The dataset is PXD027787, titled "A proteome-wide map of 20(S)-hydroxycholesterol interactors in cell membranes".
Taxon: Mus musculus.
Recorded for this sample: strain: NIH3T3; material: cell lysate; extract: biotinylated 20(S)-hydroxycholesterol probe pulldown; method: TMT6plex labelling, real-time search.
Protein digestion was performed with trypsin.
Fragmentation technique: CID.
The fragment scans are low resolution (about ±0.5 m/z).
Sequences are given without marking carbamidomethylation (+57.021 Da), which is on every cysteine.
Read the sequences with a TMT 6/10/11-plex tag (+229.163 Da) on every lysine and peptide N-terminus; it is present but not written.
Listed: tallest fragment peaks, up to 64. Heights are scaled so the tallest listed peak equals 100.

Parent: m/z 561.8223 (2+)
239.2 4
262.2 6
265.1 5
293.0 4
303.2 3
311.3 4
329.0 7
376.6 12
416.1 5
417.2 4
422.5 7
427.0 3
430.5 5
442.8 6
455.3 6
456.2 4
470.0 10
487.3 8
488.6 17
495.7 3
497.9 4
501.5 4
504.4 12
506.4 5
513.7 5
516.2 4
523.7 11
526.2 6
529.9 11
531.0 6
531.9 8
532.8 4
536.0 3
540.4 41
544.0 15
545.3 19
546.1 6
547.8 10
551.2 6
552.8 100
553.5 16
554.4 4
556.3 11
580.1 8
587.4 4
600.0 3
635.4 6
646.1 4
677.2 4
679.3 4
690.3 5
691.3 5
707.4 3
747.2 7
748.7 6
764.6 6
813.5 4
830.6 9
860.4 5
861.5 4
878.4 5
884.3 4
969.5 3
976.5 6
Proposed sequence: EEFIISR
P(correct): 95%
PTMs: only the fixed ones
Chemical formula: C48[13C]4H84N11[15N]O15
Precursor error: +1.5 ppm
Share of listed intensity explained: 25%
Bonds covered: 3 of 6
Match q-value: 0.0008
Species: Mus musculus
Fragment assignments:
ion	m/z
y2	262.2
y6	764.6
b4	748.7
y4 or b2	488.6
prec-H2O 2+	552.8